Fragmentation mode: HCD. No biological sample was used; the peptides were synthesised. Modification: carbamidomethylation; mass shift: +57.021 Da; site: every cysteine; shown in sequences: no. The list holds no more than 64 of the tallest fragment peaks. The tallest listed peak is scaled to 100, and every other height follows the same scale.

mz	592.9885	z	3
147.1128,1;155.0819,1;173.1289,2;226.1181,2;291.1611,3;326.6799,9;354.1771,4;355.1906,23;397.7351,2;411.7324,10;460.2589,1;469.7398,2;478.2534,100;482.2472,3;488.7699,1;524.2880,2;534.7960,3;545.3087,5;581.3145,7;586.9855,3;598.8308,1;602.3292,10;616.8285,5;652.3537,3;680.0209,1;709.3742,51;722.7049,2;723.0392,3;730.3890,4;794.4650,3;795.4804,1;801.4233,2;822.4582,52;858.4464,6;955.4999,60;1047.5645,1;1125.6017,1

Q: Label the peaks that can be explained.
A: 147.1128 (y1) | 545.3087 (y5) | 602.3292 (y6) | 730.3890 (y7) | 801.4233 (y8) | 858.4464 (y9) | 955.4999 (y10) | 478.2534 (y10^2) | 534.7960 (y11^2) | 1125.6017 (y12) | 598.8308 (y13^2) | 482.2472 (b5) | 581.3145 (b6) | 291.1611 (b6^2) | 652.3537 (b7) | 326.6799 (b7^2) | 709.3742 (b8) | 355.1906 (b8^2) | 822.4582 (b9) | 411.7324 (b9^2) | 460.2589 (b10^2) | 488.7699 (b11^2) | 1047.5645 (b12) | 524.2880 (b12^2) | 616.8285 (b14^2) | 469.7398 (y10-17^2) | 794.4650 (a9) | 586.9855 (parent-18^3) | 155.0819 (internal PG) | 226.1181 (internal PGA) | 354.1771 (internal PGAQ)

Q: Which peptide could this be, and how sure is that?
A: RGNPGVAGLPGAQGPPGFK [99%]

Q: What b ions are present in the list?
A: b5, b6, b7, b8, b9, b10, b11, b12 and b14.

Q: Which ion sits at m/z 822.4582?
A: Peak m/z 822.4582 -> b9: the first 9 residues (RGNPGVAGL), charge 1+.

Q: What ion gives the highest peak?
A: Peak m/z 478.2534 -> y10^2: the last 10 residues (PGAQGPPGFK), charge 2+.